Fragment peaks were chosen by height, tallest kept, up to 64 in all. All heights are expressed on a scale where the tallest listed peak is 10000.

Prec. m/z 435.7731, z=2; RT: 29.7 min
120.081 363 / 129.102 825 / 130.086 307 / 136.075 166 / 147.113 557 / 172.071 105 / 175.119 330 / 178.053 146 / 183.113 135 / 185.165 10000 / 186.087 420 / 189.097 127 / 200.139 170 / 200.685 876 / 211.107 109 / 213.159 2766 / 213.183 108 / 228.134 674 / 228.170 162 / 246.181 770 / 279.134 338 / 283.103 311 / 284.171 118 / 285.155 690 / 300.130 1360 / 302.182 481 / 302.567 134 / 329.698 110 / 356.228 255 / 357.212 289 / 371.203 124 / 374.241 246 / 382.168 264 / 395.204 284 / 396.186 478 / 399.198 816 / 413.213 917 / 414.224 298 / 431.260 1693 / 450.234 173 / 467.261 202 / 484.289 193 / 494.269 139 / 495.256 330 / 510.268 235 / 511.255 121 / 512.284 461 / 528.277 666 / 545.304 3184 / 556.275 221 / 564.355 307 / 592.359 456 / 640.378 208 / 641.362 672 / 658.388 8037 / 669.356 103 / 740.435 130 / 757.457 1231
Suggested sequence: LVINGQVK (99%)
Explained intensity: 82% | Bond coverage: 7 of 7 | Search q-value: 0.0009 | Source protein: Apolipophorin (GEV33_014302, A0A8J6LD42) | Protein's organism: Tenebrio molitor | Residues whose order the peaks leave open: none
Identified fragments:
ion	m/z
a2	185.165
y6	658.388
y5	545.304
b2	213.159
y4	431.260
internal NGQ	300.130
y7	757.457
internal INGQ	413.213
y1-H2O	129.102
internal NGQV	399.198
y2	246.181
internal ING	285.155
internal IN	228.134
y6-NH3	641.362
y5-NH3	528.277
y1	147.113
internal GQ	186.087
y1-NH3	130.086
y3-NH3	357.212
y3-H2O	356.228
y3	374.241
internal IN-CO	200.139
y2-H2O	228.170
y7-NH3	740.435
y6²⁺	329.698
internal NG	172.071

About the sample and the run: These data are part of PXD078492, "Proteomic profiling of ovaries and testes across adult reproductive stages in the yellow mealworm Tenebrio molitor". Sample organism: Tenebrio molitor. The sample: material: ovary; time: 1 days post-eclosion. The enzyme used for digestion was trypsin. Acquisition details: instrument Q Exactive HF, fragmentation HCD.